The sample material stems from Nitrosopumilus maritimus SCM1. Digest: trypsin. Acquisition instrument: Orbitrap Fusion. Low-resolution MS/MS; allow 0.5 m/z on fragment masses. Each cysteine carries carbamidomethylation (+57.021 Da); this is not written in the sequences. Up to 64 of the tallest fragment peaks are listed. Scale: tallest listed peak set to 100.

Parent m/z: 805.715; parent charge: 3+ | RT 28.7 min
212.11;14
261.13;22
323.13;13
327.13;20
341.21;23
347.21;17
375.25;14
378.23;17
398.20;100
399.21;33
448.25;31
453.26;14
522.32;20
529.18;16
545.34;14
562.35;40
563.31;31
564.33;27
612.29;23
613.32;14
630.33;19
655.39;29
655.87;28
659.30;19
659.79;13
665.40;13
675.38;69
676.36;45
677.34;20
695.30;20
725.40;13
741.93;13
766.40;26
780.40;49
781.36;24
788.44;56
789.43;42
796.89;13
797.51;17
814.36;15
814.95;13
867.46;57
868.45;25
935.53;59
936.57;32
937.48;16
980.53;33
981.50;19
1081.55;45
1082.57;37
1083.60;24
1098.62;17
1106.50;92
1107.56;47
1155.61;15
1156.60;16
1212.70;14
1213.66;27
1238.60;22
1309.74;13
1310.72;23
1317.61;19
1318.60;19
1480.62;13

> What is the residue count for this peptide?
Length: 22 residues.

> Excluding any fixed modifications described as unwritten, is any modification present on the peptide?
No, none.

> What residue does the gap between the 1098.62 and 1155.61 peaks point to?
The distance between the peaks is 56.99, which fits the residue mass of glycine (G), 57.02.

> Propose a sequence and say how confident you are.
LVEHGEDPNDPGGYFIINGSER
Match probability: 0.99
Runners-up: none close

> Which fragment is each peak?
y4 448.25; y5 562.35; y12^2 655.39; b13^2 659.30; b6 665.40; y6 675.38; b7 780.40; b7 M+1 781.36; y7 788.44; b15^2 814.36; y8 935.53; y8 M+1 936.57; y9-NH3 1081.55; y9-NH3 M+1 1082.57; y9 1098.62; b10 1106.50; b10 M+1 1107.56; y10 1155.61; y11 1212.70; y12 1309.74; b13 1317.61; b13 M+1 1318.60; b14 1480.62

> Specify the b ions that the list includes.
b6, b7, b10, b13, b14 and b15.

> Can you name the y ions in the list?
y4, y5, y6, y7, y8, y9, y10, y11 and y12.

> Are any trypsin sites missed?
No missed cleavages.